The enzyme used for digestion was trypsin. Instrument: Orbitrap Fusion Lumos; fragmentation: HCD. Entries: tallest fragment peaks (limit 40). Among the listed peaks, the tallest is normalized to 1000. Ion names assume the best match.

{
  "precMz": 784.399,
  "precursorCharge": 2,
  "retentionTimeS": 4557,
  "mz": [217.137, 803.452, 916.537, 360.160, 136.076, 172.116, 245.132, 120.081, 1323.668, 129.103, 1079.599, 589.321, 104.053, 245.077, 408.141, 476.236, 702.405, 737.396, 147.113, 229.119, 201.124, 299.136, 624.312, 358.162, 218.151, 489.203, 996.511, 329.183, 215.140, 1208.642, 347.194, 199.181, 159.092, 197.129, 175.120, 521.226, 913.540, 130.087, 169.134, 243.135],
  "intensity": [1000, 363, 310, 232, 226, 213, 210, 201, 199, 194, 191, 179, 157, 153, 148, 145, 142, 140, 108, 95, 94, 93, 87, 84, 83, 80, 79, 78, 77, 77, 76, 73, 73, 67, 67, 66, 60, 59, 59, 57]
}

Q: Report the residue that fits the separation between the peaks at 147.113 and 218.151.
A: The match is alanine (A): gap 71.038, residue mass 71.037.

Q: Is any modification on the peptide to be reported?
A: No.

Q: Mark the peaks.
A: 217.14 -> a(2), 803.45 -> y(7), 916.54 -> y(8), 360.16 -> b(3), 136.08 -> Imm-Y, 245.13 -> b(2), 1323.67 -> y(11), 129.10 -> y(1)-H2O, 1079.60 -> y(9), 589.32 -> y(5), 104.05 -> Imm-M, 245.08 -> int. DE, 408.14 -> int. DEY, 476.24 -> y(4), 702.41 -> y(6), 147.11 -> y(1), 229.12 -> int. LD, 201.12 -> y(2)-NH3, 358.16 -> int. LDE, 218.15 -> y(2), 489.20 -> b(4), 329.18 -> y(3)-H2O, 215.14 -> int. LT, 1208.64 -> y(10), 347.19 -> y(3), 197.13 -> int. LT-H2O, 521.23 -> int. LDEY, 130.09 -> y(1)-NH3, 243.14 -> int. LE

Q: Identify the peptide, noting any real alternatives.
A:
1. MLDEYLTLLEEAK 99%

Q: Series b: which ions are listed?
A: b2, b3 and b4.

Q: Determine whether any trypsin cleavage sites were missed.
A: The peptide contains none.

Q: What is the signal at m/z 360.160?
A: The peak at m/z 360.160 is assigned to b(3), which represents the first 3 residues (MLD), charge 1+.